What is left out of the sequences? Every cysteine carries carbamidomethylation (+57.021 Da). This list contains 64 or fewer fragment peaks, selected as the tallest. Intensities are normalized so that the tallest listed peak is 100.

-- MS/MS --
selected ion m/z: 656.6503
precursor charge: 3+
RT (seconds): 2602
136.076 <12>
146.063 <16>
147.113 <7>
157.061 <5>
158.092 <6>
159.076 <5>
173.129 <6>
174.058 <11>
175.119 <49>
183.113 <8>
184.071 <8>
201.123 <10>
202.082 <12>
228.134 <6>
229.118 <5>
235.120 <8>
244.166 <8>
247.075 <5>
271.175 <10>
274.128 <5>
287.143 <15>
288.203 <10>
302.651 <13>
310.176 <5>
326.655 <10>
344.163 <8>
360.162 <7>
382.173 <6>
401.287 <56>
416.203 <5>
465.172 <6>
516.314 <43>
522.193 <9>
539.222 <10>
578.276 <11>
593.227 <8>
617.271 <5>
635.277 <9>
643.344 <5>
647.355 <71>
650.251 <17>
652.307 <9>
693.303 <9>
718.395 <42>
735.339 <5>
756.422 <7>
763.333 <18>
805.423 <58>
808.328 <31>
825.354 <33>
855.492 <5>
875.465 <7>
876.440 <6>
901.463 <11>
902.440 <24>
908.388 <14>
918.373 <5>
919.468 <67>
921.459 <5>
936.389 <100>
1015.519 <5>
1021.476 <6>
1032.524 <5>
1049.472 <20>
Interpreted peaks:
175.12 y1 +R
288.20 y2 +L
401.29 y3 +L
516.31 y4 +D
647.36 y5 +M
718.40 y6 +A
805.42 y7 +S
919.47 y8 +N
174.06 b1 +(ac)-M
287.14 b2 +L
344.16 b3 +G
578.28 b5 +PH
693.30 b6 +D
808.33 b7 +D
936.39 b8 +Q
1049.47 b9 +I
158.09 y1-17
271.18 y2-17
901.46 y8-18
902.44 y8-17
1015.52 y9-17
918.37 b8-18
617.27 b11-17(2+)
146.06 a1
908.39 a8
1021.48 a9
159.08 int. SA
184.07 int. NS-18
201.12 int. DL-28
202.08 int. NS
228.13 int. IN
229.12 int. DL
235.12 int. PH
247.08 int. MD
360.16 int. MDL
465.17 int. PHDD
593.23 int. PHDDQ
Peptide: (ac)-MLGPHDDQINSAMDLLR
Chance of being right: 0.99
Mods: acetylation on the N-terminus; Monoisotopic mass: 1966.9241 Da; Intensity explained: 77%; Backbone bonds with an ion: 15 of 16; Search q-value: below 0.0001; From protein: F-actin-capping protein subunit beta (EmuJ_000772300, A0A068YA57); Protein positions: 1-17; Order not shown by the fragments: P4-H5

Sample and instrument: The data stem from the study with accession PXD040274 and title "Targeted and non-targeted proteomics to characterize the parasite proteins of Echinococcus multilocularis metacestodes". Organism of origin: Echinococcus multilocularis. Sample conditions: material: metacestode vesicle tissue; method: nanoLC C18, Q Exactive, data-dependent label-free. The proteins underwent trypsin digestion. Dissociation method: HCD.